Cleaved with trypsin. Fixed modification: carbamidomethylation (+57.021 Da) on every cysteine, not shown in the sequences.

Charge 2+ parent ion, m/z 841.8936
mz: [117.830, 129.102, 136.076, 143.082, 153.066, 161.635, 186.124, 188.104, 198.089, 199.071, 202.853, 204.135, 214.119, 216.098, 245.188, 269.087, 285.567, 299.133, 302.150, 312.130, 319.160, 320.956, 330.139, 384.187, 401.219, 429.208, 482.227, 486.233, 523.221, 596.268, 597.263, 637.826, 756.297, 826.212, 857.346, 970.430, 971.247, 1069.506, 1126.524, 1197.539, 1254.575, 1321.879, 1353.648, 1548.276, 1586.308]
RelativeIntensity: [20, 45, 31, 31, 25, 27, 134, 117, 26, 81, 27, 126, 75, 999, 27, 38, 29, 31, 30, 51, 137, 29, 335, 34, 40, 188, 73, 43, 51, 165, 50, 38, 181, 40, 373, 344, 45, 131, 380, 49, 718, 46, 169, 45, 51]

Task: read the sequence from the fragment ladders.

For precursor m/z 841.8936 and charge 2+: neutral mass 1681.773 Da.

We read the y series from the C-terminus, starting from water plus a proton (19.018):
y2 204.135: +185.117 = a mass that would fit G + K
y3 319.160: +115.025 = D
y4 482.227: +163.067 = Y
y5 596.268: +114.041 = N
y6 756.297: +160.029 = C(+57.02)
y7 857.346: +101.049 = T
y8 970.430: +113.084 = L/I
y9 1069.506: +99.076 = V
y10 1126.524: +57.018 = G
y? 1254.575: +128.051 = a mass that would fit Q, or A + G
y? 1353.648: +99.073 = V
MH+ exceeds the last y ion by 329.13, corresponding to a gap, not read here

Here is the b series, read from the N-terminus and starting from a proton (1.007):
b2 216.098: +215.091 = a mass that would fit N + T, or Q + S
b3 330.139: +114.041 = N
b4 429.208: +99.069 = V
b5 486.233: +57.025 = G

Given the precursor mass, the b ion at 486.233 and the y ion at 1126.524 break bonds that are 71.03 apart: A

These singly charged ions give only part of the sequence: [215.091]NVGAGVLTCNYD[185.117]. Any L could be I.

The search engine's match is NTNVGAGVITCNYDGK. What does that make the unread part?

Gap 215.091 -> NT (215.091)
Gap 185.117 -> GK (185.116)
Calculated mass 1681.773 Da; observed 1681.773 Da.

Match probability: 0.99
Assigned peaks: y1-H2O = 129.102, imm Y = 136.076, y2-H2O = 186.124, a2 = 188.104, b2-H2O = 198.089, b2-NH3 = 199.071, y2 = 204.135, NV internal = 214.119, b2 = 216.098, a3 = 302.150, b3-H2O = 312.130, y3 = 319.160, b3 = 330.139, b4 = 429.208, y4 = 482.227, b5 = 486.233, y5 = 596.268, b7-NH3 = 597.263, y6 = 756.297, y7 = 857.346, y8 = 970.430, y9 = 1069.506, y10 = 1126.524, y11 = 1197.539, y12 = 1254.575, y13 = 1353.648